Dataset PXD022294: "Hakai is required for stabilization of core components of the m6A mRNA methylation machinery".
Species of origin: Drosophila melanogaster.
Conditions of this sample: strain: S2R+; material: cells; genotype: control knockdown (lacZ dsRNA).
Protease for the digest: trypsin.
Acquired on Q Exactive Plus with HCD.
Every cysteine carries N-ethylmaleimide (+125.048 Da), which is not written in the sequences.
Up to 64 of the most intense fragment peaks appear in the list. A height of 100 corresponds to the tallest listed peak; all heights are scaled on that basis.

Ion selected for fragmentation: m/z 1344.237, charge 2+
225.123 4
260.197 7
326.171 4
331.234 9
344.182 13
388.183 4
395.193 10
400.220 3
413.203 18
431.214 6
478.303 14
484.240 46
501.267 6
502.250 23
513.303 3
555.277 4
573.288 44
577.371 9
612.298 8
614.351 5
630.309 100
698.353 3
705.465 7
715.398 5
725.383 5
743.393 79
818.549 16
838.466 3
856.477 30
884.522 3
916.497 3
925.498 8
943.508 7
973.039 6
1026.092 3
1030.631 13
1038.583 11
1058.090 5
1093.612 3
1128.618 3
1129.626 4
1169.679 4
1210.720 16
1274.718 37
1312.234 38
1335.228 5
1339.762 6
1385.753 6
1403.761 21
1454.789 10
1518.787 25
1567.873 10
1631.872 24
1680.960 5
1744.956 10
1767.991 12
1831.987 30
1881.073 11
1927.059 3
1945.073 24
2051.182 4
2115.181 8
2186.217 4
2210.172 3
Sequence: (ac)-SLTSAAGIISLLDEPM(ox)PDLKVFALK
Reliability: very high
Mods: acetylation on the N-terminus and oxidation on M16
Calculated mass: 2686.4503 Da
Bond coverage: 19 of 24
From protein: 26S proteasome non-ATPase regulatory subunit 1 (Rpn2, Q9V3P6)
Species: Drosophila melanogaster
Stretches of unproven order: S1-T3, P15-M16, P17-D18, L24-K25
Annotation: b2-H2O (225.123); y2 (260.197); b3-H2O (326.171); y3 (331.234); b3 (344.182); b4-H2O (413.203); b4 (431.214); y4 (478.303); b5-H2O (484.240); b5 (502.250); b6-H2O (555.277); b6 (573.288); y5 (577.371); b7-H2O (612.298); b7 (630.309); int. PM(ox)PDLK (698.353); y6 (705.465); a8 (715.398); b8-H2O (725.383); b8 (743.393); y7 (818.549); b9-H2O (838.466); b9 (856.477); y16 2+ (916.497); b10-H2O (925.498); b10 (943.508); y17 2+ (973.039); y19-CH4SO 2+ (1026.092); y9 (1030.631); b11-H2O (1038.583); y19 2+ (1058.090); y20 2+ (1093.612); b12 (1169.679); y11-CH4SO (1210.720); y11 (1274.718); parent-CH4SO 2+ (1312.234); parent-H2O 2+ (1335.228); y12-CH4SO (1339.762); y12-H2O (1385.753); y12 (1403.761); y13-CH4SO (1454.789); y13 (1518.787); y14-CH4SO (1567.873); y14 (1631.872); y15-CH4SO (1680.960); y15 (1744.956); y16-CH4SO (1767.991); y16 (1831.987); y17-CH4SO (1881.073); y17-H2O (1927.059); y17 (1945.073); y19-CH4SO (2051.182); y19 (2115.181); y20 (2186.217); b21 (2210.172)